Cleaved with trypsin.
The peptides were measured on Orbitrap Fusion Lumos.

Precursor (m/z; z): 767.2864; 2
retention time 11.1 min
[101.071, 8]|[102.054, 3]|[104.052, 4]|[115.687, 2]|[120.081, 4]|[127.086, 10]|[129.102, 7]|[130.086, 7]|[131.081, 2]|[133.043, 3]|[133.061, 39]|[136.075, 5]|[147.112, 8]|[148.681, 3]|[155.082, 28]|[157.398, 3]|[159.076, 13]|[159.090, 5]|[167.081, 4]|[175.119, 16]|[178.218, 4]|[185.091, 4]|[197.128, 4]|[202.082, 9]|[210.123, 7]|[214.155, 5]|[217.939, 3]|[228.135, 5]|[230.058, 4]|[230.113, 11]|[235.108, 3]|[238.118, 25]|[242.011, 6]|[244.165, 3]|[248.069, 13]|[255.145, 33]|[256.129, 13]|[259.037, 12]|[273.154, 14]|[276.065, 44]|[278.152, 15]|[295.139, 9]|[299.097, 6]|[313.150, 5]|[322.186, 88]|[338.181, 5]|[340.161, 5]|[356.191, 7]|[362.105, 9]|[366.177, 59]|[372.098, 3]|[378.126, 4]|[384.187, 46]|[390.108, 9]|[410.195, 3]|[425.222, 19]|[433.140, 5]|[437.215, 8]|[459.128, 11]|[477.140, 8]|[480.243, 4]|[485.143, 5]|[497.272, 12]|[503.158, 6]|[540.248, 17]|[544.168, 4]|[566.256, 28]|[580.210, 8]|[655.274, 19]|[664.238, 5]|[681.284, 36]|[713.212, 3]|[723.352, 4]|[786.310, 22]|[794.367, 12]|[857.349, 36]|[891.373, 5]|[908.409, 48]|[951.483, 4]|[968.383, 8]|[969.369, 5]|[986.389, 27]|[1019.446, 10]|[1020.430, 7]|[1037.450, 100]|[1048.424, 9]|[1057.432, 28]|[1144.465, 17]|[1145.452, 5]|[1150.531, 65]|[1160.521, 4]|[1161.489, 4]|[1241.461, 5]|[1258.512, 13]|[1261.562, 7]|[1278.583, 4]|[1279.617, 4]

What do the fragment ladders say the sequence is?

The precursor, m/z 767.2864 with charge state 2+, has neutral mass 1532.558 Da.

Series: y; read from: C-terminus; start: water plus a proton (19.018):
y1 147.112: +128.094 = K
y2 278.152: +131.040 = M
y3 425.222: +147.070 = F
y4 540.248: +115.026 = D
y5 655.274: +115.026 = D
y6 786.310: +131.036 = M
y7 857.349: +71.039 = A
y8 986.389: +129.040 = E
y9 1057.432: +71.043 = A
y10 1144.465: +87.033 = S
y11 1258.512: +114.047 = N
The gap from the last y ion to the whole peptide (MH+) is 275.05, which corresponds to possibly C(+57.02) + D

b ladder as read from the N-terminus, with a proton (1.007) as the base:
b2 276.065: +275.058 = possibly C(+57.02) + D
b3 390.108: +114.043 = N
b4 477.140: +87.032 = S

The steps fix [gap 275.058]NSAEAMDDFMK, where a mass stands for residues that they leave open.

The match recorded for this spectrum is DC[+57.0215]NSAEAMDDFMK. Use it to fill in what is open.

275.058 = DC[+57.0215] (calculated 275.058)
Total: 1532.558 Da calculated, 1532.558 Da from the precursor.

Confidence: confident
Fragment annotation: b2 at 276.065; y7 at 857.349; y9 at 1057.432; y8 at 986.389; y6 at 786.310; y3 at 425.222; y5 at 655.274; y10 at 1144.465; y4 at 540.248; y2 at 278.152; y11 at 1258.512; a2 at 248.069; b4-H2O at 459.128; b3 at 390.108; b4 at 477.140; y8-H2O at 968.383; y1 at 147.112; y1-H2O at 129.102; y1-NH3 at 130.086; internal AMDD at 433.140; y8-NH3 at 969.369; immonium F at 120.081; internal DDF at 378.126; immonium M at 104.052; b3-H2O at 372.098; immonium C(cam) at 133.043; immonium E at 102.054